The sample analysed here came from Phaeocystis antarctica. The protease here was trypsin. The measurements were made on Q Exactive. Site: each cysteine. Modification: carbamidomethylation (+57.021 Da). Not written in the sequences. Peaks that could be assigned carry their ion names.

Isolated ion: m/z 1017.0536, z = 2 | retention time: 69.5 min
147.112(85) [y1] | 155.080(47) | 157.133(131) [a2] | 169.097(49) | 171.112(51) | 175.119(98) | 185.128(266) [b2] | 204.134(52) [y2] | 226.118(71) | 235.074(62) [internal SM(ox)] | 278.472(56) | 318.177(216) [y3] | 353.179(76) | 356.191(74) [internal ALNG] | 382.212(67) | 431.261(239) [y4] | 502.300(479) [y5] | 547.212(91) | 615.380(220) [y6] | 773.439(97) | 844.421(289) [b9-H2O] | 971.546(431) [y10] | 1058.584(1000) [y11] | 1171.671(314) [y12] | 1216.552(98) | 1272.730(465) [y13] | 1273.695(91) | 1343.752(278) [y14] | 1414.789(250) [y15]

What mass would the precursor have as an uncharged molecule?
2032.093 Da, where the mass equals 2 times (m/z − 1.00728).

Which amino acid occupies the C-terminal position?
Residue: lysine (K).

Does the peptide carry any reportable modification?
Yes, the peptide has oxidation on M6.

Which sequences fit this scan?
AILSSM(ox)AATISPTSAIALNGK
Conf.: firm
Competing matches: none

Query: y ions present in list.
y1, y2, y3, y4, y5, y6, y10, y11, y12, y13, y14 and y15.

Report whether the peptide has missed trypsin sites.
It has none.

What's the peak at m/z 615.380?
The peak at m/z 615.380 is y6: the last 6 residues (IALNGK), charge 1+.

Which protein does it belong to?
AMP-dependent synthetase/ligase domain-containing protein (PANT1444_LOCUS4087, A0A7S0E8W3), residues 261 to 281.